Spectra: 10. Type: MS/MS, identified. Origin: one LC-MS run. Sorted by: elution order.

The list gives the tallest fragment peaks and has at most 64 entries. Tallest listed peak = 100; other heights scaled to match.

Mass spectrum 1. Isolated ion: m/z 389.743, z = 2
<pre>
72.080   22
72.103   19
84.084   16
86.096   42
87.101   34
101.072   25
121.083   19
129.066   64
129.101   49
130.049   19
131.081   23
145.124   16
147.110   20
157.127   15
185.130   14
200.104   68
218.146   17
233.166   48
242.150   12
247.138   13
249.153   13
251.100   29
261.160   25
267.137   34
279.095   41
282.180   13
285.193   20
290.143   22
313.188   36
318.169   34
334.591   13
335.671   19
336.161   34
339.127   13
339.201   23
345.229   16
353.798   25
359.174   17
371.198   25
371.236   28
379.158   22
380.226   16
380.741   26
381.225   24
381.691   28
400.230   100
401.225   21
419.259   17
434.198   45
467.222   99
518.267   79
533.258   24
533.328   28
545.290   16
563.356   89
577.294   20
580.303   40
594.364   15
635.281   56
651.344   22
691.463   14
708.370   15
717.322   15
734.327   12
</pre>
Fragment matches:
218.146,y_2
563.356,y_5
282.180,y_5++
691.463,y_6
129.101,y_1-H2O
380.741,parent-H2O++
381.225,parent-NH3++
72.080,immonium V
Best candidate: SKFVVAK
Est. probability: 85%
From protein: Prohibitin (L484_017655, W9S8G3); Order not fixed by the main ion series: F3-V5, A6-K7

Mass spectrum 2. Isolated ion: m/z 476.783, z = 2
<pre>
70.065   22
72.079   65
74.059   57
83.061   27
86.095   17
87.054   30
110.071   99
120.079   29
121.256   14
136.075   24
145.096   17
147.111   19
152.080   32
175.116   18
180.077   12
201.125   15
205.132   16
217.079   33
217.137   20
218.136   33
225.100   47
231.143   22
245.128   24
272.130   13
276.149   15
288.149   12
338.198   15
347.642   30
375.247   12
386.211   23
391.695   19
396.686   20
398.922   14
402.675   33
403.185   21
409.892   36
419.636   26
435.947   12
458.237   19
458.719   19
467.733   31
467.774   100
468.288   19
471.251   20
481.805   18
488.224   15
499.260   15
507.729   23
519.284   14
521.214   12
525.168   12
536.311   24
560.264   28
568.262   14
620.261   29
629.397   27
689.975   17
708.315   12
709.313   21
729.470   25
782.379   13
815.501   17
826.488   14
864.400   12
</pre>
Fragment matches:
175.116,y_1
629.397,y_5
815.501,y_7
225.100,b_2
536.311,b_5
467.774,parent-H2O++
72.079,immonium V
86.095,immonium L/I
110.071,immonium H
Best candidate: HSVLVLER
Est. probability: 95%
Order not fixed by the main ion series: L4-V5, L6-E7

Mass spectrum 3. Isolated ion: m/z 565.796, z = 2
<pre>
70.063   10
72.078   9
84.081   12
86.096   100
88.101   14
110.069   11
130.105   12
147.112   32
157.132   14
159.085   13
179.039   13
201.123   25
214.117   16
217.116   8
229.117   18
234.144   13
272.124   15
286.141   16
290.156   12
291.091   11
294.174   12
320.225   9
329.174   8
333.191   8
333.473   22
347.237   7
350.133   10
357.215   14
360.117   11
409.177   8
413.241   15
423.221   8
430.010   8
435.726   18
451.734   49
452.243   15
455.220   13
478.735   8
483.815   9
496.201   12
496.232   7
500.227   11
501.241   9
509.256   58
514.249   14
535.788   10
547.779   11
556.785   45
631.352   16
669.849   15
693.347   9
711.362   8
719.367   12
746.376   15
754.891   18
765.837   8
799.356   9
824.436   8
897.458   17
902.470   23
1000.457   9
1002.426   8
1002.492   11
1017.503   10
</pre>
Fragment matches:
147.112,y_1
234.144,y_2
631.352,y_5
746.376,y_6
423.221,y_7++
902.470,y_8
451.734,y_8++
1017.503,y_9
509.256,y_9++
229.117,b_2
286.141,b_3
500.227,b_5
897.458,b_8
217.116,y_2-NH3
1000.457,y_9-NH3
201.123,a_2
556.785,parent-H2O++
272.124,int. DGV
72.078,immonium V
84.081,immonium K-NH3
86.096,immonium L/I
110.069,immonium H
Best candidate: IDGVDHFLSK
Est. probability: 99%
Order not fixed by the main ion series: H6-L8

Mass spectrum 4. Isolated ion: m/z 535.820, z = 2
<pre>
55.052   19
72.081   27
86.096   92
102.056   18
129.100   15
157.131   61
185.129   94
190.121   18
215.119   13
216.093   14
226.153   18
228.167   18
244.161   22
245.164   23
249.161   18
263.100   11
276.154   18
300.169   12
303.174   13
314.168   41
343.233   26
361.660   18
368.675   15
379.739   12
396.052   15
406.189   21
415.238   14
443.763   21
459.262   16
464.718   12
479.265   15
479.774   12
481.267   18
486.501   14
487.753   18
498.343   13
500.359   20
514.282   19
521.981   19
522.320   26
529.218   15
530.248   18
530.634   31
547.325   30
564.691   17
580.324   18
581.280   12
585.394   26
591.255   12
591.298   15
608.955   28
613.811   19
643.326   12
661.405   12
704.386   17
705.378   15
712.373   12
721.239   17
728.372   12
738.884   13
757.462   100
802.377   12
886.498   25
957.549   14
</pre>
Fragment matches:
244.161,y_2
343.233,y_3
547.325,y_5
757.462,y_7
886.498,y_8
443.763,y_8++
957.549,y_9
479.265,y_9++
185.129,b_2
314.168,b_3
226.153,y_2-H2O
157.131,a_2
72.081,immonium V
86.096,immonium L/I
102.056,immonium E
Best candidate: LAEPLGFVPK
Est. probability: 99%
From protein: Sulfite reductase [ferredoxin], chloroplastic (L484_015306, W9RR24); Order not fixed by the main ion series: P4-L5, G6-F7, P9-K10

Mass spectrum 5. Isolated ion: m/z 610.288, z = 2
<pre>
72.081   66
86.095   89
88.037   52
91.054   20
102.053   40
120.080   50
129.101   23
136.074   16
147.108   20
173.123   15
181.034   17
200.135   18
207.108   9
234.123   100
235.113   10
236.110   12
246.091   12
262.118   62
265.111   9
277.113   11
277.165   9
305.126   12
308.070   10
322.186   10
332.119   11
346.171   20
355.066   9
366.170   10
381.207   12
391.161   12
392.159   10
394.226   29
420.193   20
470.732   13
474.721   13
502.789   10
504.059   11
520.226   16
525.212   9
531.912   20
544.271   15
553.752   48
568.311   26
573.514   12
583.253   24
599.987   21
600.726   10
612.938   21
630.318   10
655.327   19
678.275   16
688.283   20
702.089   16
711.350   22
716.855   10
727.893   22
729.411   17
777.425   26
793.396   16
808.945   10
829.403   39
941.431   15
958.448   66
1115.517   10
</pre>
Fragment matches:
381.207,y_3
829.403,y_7
958.448,y_8
262.118,b_2
391.161,b_3
129.101,y_1-H2O
941.431,y_8-NH3
470.732,y_8-H2O++
234.123,a_2
72.081,immonium V
88.037,immonium D
102.053,immonium E
120.080,immonium F
Best candidate: NFEDFSVSFK
Est. probability: 90%
From protein: Vacuolar-sorting receptor 1 (L484_013979, W9RG58); Order not fixed by the main ion series: N1-F2, D4-V7, S8-K10

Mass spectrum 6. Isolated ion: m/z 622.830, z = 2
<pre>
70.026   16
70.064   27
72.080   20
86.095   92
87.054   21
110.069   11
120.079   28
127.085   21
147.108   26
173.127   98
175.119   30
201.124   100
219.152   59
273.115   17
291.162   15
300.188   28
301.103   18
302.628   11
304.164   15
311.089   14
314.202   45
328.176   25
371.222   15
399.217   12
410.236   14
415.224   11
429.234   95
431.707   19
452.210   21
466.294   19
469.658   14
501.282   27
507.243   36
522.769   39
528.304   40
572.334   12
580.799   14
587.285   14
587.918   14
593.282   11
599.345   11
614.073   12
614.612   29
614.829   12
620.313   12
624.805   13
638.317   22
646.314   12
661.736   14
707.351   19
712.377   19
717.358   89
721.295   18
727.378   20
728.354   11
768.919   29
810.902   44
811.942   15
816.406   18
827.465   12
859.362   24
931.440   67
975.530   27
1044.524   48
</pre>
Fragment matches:
175.119,y_1
304.164,y_2
646.314,y_5
717.358,y_6
816.406,y_7
931.440,y_8
1044.524,y_9
522.769,y_9++
201.124,b_2
314.202,b_3
429.234,b_4
528.304,b_5
599.345,b_6
173.127,a_2
72.080,immonium V
86.095,immonium L/I
Best candidate: SLLDVADNLER
Est. probability: 99%
From protein: Mitochondrial pyruvate carrier (L484_012453, W9R8X9); Order not fixed by the main ion series: S1-L2, D7-L9

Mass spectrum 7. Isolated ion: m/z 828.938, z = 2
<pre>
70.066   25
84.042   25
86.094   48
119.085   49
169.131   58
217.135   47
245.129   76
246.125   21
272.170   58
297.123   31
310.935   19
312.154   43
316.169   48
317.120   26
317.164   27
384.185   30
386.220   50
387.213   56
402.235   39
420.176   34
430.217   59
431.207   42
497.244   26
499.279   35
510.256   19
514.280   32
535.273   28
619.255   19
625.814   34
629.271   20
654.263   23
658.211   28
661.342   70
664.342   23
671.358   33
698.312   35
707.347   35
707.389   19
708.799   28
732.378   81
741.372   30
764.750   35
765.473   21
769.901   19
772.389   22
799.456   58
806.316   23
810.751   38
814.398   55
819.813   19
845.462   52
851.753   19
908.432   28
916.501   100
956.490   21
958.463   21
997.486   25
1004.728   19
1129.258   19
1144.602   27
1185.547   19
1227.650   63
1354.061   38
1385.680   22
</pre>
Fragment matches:
272.170,y_2
386.220,y_3
514.280,y_4
661.342,y_5
732.378,y_6
845.462,y_7
916.501,y_8
1227.650,y_11
671.358,y_12++
772.389,y_14++
245.129,b_2
316.169,b_3
430.217,b_4
741.372,b_7
1385.680,b_13
497.244,y_4-NH3
217.135,a_2
312.154,int. PDV
70.066,immonium P
86.094,immonium L/I
Best candidate: IMANPDVALAFQNPR
Est. probability: 90%
From protein: Protein TIC 40, chloroplastic (L484_009630, W9R4M4); Order not fixed by the main ion series: P5-V7, P14-R15

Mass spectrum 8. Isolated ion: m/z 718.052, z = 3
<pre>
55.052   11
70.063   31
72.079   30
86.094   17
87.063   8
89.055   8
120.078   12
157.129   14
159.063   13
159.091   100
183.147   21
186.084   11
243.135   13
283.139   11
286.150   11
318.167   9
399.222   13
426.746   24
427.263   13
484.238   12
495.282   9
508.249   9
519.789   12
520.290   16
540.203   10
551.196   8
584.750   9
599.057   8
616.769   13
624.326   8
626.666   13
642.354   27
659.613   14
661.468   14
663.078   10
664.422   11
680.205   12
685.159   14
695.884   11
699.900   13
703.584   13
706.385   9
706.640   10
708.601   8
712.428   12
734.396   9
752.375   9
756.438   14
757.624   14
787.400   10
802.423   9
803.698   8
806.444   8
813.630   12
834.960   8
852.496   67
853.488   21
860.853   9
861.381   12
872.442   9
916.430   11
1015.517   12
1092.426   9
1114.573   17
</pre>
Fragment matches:
642.354,y_6
852.496,y_8
426.746,y_8++
519.789,y_9++
243.135,b_2
624.326,b_6
787.400,b_7
916.430,b_8
1015.517,b_9
1114.573,b_10
283.139,int. QGP
70.063,immonium P
72.079,immonium V
86.094,immonium L/I
159.091,immonium W
Best candidate: EIVQGPYEVVWPLPANVNK
Est. probability: 90%
From protein: SHSP domain-containing protein (L484_020098, W9RLQ2); Order not fixed by the main ion series: E1-I2, V3-P6, P12-L13, P14-K19

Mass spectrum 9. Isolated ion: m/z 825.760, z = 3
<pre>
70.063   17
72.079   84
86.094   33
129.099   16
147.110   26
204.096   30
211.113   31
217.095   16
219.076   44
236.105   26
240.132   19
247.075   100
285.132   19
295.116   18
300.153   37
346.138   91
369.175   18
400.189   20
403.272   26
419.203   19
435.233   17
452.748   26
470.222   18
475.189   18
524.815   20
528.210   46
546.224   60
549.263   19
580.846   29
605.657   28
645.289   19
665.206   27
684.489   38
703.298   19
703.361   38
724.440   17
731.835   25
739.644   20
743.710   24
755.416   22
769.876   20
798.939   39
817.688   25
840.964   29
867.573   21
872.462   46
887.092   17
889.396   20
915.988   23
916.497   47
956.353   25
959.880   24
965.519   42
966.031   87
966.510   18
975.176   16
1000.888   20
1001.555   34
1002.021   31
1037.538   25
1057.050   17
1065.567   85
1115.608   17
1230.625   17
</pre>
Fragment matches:
524.815,y_9++
755.416,y_13++
798.939,y_14++
872.462,y_15++
915.988,y_16++
965.519,y_17++
1065.567,y_19++
247.075,b_2
346.138,b_3
475.189,b_4
546.224,b_5
645.289,b_6
1057.050,y_19-NH3++
528.210,b_5-H2O
219.076,a_2
300.153,int. VEA
70.063,immonium P
72.079,immonium V
86.094,immonium L/I
916.497,y_16++ M+1
Best candidate: DMVEAVSFSNLYAPEHLIVNVK
Est. probability: 90%
From protein: histidinol dehydrogenase (L484_025932, W9RFM1); Order not fixed by the main ion series: D1-M2, N10-A13, P14-K22

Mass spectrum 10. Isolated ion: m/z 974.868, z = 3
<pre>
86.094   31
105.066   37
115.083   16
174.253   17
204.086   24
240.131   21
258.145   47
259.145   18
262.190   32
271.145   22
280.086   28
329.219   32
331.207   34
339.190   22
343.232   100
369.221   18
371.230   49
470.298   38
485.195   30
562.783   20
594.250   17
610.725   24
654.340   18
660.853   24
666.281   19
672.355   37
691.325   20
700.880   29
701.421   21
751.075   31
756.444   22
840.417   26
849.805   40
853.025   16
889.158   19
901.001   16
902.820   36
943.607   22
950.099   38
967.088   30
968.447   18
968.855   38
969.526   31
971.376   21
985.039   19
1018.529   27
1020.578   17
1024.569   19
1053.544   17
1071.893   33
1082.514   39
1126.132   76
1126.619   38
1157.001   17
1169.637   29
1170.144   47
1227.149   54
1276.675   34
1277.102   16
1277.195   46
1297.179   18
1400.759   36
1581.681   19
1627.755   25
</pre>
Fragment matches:
756.444,y_6
1018.529,y_8
1400.759,y_12
700.880,y_12++
1020.578,y_19++
1126.132,y_21++
1169.637,y_22++
1227.149,y_23++
1276.675,y_24++
889.158,y_25+++
258.145,b_3
371.230,b_4
470.298,b_5
672.355,b_7
1053.544,b_11
240.131,b_3-H2O
654.340,b_7-H2O
343.232,a_4
968.855,parent-H2O+++
86.094,immonium L/I
1170.144,y_22++ M+1
Best candidate: ISGIVDSPNAVATLAIPTAIFDQDIRPK
Est. probability: 90%
From protein: Formamidase (L484_005911, W9QLK7); Order not fixed by the main ion series: I1-G3, P8-N9, A10-V11, A12-I16, P17-I20, F21-D22, Q23-K28

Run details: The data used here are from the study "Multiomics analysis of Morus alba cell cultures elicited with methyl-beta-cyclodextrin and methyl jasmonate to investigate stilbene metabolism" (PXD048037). The sample under study is from Morus alba. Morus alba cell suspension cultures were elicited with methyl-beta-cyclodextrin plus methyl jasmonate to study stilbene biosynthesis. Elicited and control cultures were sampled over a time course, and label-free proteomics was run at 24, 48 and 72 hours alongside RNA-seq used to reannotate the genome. The sample: material: suspension culture cells; extract: total protein, phenol extraction, tryptic digest; time: 24 h. Protease: trypsin. These are CID spectra acquired on 6550 iFunnel Q-TOF LC/MS.